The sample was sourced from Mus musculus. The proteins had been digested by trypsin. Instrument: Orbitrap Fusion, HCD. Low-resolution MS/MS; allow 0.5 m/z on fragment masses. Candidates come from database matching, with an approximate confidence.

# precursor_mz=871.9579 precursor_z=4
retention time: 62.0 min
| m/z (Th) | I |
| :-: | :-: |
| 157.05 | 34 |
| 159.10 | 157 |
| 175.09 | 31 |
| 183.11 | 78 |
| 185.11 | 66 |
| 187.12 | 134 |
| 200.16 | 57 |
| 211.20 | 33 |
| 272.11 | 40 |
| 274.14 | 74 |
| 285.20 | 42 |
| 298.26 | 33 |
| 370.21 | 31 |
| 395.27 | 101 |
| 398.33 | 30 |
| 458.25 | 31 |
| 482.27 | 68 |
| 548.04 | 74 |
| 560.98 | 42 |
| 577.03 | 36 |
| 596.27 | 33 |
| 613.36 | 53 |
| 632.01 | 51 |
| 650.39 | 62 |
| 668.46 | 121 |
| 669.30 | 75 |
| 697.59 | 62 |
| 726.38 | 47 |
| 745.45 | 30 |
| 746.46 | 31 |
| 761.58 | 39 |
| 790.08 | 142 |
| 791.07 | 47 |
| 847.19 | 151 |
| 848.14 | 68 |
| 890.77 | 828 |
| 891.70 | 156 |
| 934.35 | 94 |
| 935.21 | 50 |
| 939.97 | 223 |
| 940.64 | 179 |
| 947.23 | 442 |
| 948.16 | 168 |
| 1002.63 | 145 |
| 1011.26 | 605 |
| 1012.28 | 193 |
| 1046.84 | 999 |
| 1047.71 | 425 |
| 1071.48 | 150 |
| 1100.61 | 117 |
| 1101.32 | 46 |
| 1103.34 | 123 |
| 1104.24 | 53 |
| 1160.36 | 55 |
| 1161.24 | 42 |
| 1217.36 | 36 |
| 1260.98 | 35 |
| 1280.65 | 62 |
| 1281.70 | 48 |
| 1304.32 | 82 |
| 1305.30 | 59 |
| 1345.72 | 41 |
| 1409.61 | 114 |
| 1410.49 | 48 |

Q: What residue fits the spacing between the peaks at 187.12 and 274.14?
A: They sit 87.02 apart, and that matches serine (S) (residue mass 87.03).

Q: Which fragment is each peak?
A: 175.09 [y1 +R] | 934.35 [y7] | 577.03 [y9++ +MS] | 761.58 [y12++ +QQL] | 790.08 [y13++ +G] | 847.19 [y14++ +N] | 890.77 [y15++ +S] | 947.23 [y16++ +I] | 1011.26 [y17++ +Q] | 1103.34 [y19++ +IA] | 1160.36 [y20++ +N] | 1217.36 [y21++ +N] | 1260.98 [y22++ +S] | 1304.32 [y23++ +S] | 1409.61 [y25++ +PL] | 939.97 [y25+++] | 1071.48 [y29+++] | 1100.61 [y30+++ +S] | 187.12 [b2 +SV] | 274.14 [b3 +S] | 458.25 [b5 +PS] | 668.46 [b7 +PL] | 1280.65 [b13] | 650.39 [b7-H2O] | 159.10 [a2] | 1046.84 [y18++ or b21++] | 935.21 [y7 iso1] | 1281.70 [b13 iso1]

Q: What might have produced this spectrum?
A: SVSPSPLPLSSNNIAQISNGQQLMSQPQLHRR
ID confidence: near certain

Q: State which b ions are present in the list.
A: b2, b3, b5, b7 and b13.

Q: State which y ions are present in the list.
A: y1, y7, y9, y12, y13, y14, y15, y16, y17, y19, y20, y21, y22, y23, y25, y29 and y30.

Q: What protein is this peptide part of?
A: Kinesin-like protein KIF23 (Kif23, E9Q5G3), residues 683 to 714.

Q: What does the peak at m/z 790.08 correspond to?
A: m/z 790.08 corresponds to y13++, i.e. the last 13 residues (GQQLMSQPQLHRR), charge 2+.